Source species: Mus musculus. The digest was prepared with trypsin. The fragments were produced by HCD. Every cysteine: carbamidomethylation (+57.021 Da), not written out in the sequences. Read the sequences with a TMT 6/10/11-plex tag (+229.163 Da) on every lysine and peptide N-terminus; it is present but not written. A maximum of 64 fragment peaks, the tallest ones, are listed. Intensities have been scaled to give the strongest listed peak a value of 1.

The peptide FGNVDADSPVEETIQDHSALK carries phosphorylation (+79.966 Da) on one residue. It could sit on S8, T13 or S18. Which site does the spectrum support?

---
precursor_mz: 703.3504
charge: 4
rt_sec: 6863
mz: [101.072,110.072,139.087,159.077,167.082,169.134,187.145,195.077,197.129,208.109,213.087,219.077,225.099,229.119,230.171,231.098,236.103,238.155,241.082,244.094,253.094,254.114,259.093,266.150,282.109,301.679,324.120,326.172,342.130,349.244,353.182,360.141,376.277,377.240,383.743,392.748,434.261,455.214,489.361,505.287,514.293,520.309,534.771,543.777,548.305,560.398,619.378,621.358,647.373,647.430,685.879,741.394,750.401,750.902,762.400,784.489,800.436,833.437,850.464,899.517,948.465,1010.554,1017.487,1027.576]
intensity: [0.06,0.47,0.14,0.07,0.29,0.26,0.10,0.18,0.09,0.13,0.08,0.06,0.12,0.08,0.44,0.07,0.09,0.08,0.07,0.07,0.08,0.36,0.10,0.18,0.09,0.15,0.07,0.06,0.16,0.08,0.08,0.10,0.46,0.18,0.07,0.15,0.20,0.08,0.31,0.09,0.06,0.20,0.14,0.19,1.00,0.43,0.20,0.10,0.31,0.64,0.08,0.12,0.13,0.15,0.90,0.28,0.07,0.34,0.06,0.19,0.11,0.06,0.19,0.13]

Looking at y9++ at 621.358, y10++ at 685.879 and y11++ at 750.401, the match is with S8, not with T13. What is seen for y4 at 647.430, y5 at 784.489 and y6 at 899.517 fits S8 and does not fit S18. The answer is S8, corresponding to FGNVDADS(+79.97)PVEETIQDHSALK.

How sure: 99%
Fragment matches:
m/z 376.277: y1
m/z 489.361: y2
m/z 560.398: y3
m/z 647.430: y4
m/z 784.489: y5
m/z 392.748: y5++
m/z 899.517: y6
m/z 1027.576: y7
m/z 514.293: y7++
m/z 621.358: y9++
m/z 685.879: y10++
m/z 750.401: y11++
m/z 377.240: b1
m/z 434.261: b2
m/z 548.305: b3
m/z 647.373: b4
m/z 762.400: b5
m/z 833.437: b6
m/z 948.465: b7
m/z 383.743: y5-H2O++
m/z 1010.554: y7-NH3
m/z 505.287: y7-H2O++
m/z 741.394: y11-H2O++
m/z 1017.487: b8-H3PO4
m/z 349.244: a1
m/z 520.309: a3
m/z 619.378: a4
m/z 159.077: SA internal
m/z 169.134: PV-CO internal
m/z 197.129: PV internal
m/z 213.087: ET-H2O internal
m/z 225.099: HS internal
m/z 229.119: VE internal
m/z 231.098: ET internal
m/z 241.082: EE-H2O internal
m/z 244.094: QD internal
m/z 253.094: DH internal
m/z 259.093: EE internal
m/z 326.172: PVE internal
m/z 342.130: EET-H2O internal
m/z 360.141: EET internal
m/z 455.214: PVEE internal
m/z 101.072: Q immonium
m/z 110.072: H immonium
m/z 230.171: whole tag
m/z 750.902: y11++ iso1